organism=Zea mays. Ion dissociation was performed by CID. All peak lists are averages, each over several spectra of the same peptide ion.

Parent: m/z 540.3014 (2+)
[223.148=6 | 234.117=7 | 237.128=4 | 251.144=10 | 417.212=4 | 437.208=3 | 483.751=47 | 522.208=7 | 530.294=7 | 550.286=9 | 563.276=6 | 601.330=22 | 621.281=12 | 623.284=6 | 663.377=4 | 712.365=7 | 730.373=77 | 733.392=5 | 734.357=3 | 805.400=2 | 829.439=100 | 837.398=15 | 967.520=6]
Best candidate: LHVEALQNR (0.99)
PTMs: none
Calculated mass: 1078.5883 Da
Intensity explained: 81%
Cleavages seen: 6 of 8
Order not fixed by the main ion series: Q7-R9
Fragment ions: 417.212 y3, 530.294 y4, 601.330 y5, 730.373 y6, 829.439 y7, 483.751 y8(2+), 251.144 b2, 550.286 b5, 663.377 b6, 712.365 y6-18, 223.148 a2, 237.128 int HV, 437.208 int HVEA